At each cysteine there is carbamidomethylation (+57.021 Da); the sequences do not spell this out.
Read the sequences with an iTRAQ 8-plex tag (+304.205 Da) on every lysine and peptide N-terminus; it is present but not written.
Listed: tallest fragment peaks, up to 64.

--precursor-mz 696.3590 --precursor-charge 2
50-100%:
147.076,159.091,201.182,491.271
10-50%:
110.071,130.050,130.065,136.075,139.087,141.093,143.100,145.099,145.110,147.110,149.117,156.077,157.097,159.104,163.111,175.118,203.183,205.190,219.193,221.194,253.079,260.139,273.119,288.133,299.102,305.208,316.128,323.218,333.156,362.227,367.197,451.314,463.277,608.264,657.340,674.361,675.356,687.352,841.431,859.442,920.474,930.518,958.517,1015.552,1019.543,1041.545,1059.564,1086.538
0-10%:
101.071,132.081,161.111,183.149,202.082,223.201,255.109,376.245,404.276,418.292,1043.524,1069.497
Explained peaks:
immonium Q 101.071
y1-NH3 130.050
y1 147.076
immonium W 159.091
internal-TW-CO 260.139
internal-TW 288.133
y2-NH3 316.128
y2 333.156
b1 362.227
a2 463.277
b2 491.271
b4-H2O 657.340
b4 675.356
prec-H2O++ 687.352
b6-H2O 841.431
b6 859.442
a7 930.518
b7 958.517
b8-H2O 1041.545
b8 1059.564
Top hit: GEPSPSVTWQ
Probability correct: 0.99
Modified residues: only the fixed ones
Species: Penaeus vannamei

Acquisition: Species sampled: Penaeus vannamei. Recorded for this sample: material: hepatopancreas; treatment: white spot syndrome virus infection; time: 12 h post infection. Proteins were digested with trypsin. Data were collected on Q Exactive HF.